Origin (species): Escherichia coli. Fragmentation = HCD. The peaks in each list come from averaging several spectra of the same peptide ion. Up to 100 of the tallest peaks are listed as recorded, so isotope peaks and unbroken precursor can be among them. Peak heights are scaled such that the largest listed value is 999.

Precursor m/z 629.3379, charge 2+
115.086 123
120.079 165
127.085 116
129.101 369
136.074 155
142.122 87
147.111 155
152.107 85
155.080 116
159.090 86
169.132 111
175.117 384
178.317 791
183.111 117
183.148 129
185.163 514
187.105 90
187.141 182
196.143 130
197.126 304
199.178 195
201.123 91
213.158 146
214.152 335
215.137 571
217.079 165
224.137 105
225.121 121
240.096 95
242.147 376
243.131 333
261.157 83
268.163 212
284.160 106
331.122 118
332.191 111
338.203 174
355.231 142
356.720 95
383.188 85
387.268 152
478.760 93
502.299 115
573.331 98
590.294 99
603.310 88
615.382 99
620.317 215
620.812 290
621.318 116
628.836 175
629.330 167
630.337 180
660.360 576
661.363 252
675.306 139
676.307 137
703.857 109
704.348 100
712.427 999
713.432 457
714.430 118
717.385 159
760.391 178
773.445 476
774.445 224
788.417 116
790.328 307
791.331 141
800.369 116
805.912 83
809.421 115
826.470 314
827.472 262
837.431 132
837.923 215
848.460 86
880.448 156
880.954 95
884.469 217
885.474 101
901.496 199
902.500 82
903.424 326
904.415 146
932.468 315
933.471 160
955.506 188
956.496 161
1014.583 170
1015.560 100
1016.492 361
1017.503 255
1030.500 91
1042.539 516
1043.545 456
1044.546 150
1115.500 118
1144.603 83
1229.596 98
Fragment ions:
| m/z | ion |
|---|---|
| 175.12 | y1 |
| 387.27 | y3 |
| 502.30 | y4 |
| 615.38 | y5 |
| 712.43 | y6 |
| 356.72 | y6 2+ |
| 956.50 | y8 |
| 478.76 | y8 2+ |
| 1144.60 | y10 |
| 215.14 | b2 |
| 809.42 | y7-H2O |
| 197.13 | b2-H2O |
| 284.16 | b3-H2O |
| 187.14 | a2 |
| 620.32 | p-H2O 2+ |
| 620.81 | p-NH3 2+ |
| 629.33 | p 2+ |
| 621.32 | p-NH3 2+ iso1 |
| 713.43 | y6 iso1 |
| 714.43 | y6 iso2 |
Leading candidate: LTSEN(deam)PIDLVR (0.99)
Mods: deamidation on N5; Calculated monoisotopic mass: 1256.6612 Da; Protein: Fructose-bisphosphate aldolase class 1 (fbaB, P0A991); Order taken from the database: E4-N5, L9-V10